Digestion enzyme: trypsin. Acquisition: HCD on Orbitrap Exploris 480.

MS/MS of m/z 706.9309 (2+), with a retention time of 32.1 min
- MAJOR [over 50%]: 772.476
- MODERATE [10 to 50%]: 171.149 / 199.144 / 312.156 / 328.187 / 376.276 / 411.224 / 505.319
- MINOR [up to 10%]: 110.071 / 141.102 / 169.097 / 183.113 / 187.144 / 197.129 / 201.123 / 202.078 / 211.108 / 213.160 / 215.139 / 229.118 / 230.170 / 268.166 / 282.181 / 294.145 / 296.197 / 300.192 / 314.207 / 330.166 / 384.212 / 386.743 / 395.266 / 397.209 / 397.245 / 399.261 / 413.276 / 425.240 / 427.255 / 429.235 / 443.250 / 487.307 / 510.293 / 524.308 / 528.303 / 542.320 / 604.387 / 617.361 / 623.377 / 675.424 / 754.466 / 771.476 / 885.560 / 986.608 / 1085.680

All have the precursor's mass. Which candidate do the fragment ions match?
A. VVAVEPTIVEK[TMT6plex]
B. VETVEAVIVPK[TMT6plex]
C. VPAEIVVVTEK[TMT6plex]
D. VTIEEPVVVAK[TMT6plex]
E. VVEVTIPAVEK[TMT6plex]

Which one? E, VVEVTIPAVEK[TMT6plex].

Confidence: almost certain, 99%
Identified fragments:
m/z 141.102: internal PA-CO
m/z 169.097: internal PA
m/z 171.149: a2
m/z 183.113: internal VT-H2O
m/z 187.144: internal TI-CO
m/z 197.129: internal TI-H2O
m/z 199.144: b2
m/z 201.123: internal VT
m/z 211.108: internal VE-H2O
m/z 215.139: internal TI
m/z 229.118: internal VE
m/z 230.170: intact tag
m/z 268.166: internal PAV
m/z 282.181: internal IPA
m/z 296.197: internal VTI-H2O
m/z 300.192: a3
m/z 312.156: internal EVT-H2O
m/z 314.207: internal VTI
m/z 328.187: b3
m/z 330.166: internal EVT
m/z 376.276: y1
m/z 386.743: y5 2+
m/z 397.209: internal PAVE
m/z 399.261: a4
m/z 427.255: b4
m/z 429.235: internal VEVT
m/z 443.250: internal EVTI
m/z 487.307: y2-H2O
m/z 505.319: y2
m/z 510.293: b5-H2O
m/z 528.303: b5
m/z 604.387: y3
m/z 623.377: b6-H2O
m/z 675.424: y4
m/z 754.466: y5-H2O
m/z 772.476: y5
m/z 885.560: y6
m/z 986.608: y7
m/z 1085.680: y8